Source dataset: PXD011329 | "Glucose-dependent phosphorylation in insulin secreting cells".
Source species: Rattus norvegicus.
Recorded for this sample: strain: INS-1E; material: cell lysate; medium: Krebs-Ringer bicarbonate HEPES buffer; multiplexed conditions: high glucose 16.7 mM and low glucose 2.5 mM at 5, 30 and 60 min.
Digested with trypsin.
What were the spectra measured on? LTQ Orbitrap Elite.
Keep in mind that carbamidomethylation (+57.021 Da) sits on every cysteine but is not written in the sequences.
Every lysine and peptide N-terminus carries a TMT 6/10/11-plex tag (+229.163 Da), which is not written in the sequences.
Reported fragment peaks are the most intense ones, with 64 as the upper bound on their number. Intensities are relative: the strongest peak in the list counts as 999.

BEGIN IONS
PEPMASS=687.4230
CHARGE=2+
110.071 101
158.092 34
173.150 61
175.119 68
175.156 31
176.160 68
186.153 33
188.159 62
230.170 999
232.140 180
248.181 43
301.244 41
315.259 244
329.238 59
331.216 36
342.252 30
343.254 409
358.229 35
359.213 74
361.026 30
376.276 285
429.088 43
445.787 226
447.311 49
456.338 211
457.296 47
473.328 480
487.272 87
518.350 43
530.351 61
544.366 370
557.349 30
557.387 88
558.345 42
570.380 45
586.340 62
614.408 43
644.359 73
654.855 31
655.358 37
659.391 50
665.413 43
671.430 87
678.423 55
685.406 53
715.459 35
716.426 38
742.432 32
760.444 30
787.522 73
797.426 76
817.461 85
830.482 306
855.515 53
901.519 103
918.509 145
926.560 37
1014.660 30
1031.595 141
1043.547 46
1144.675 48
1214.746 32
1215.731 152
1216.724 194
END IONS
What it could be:
1. ILTGTDAPK | 0.99
PTMs: only the fixed ones; Molecular formula: C56[13C]8H110N12[15N]2O18; Calculated mass: 1372.8332 Da; Precursor mass error: -1.2 ppm; Source protein: SWI/SNF-related matrix-associated actin-dependent regulator of chromatin subfamily A member 4 (Smarca4, Q8K1P7); Position in protein: 627-635; Species: Rattus norvegicus; Observed mass: 1372.831 Da
Marked peaks: tag ion (230.170) | a1 (315.259) | b1 (343.254) | y1 (376.276) | b2 (456.338) | y2 (473.328) | y3 (544.366) | b3 (557.387) | b4 (614.408) | y4 (659.391) | prec-H2O^2 (678.423) | b5 (715.459) | y5-H2O (742.432) | y5 (760.444) | y6 (817.461) | b6 (830.482) | b7 (901.519) | y7 (918.509) | y8 (1031.595)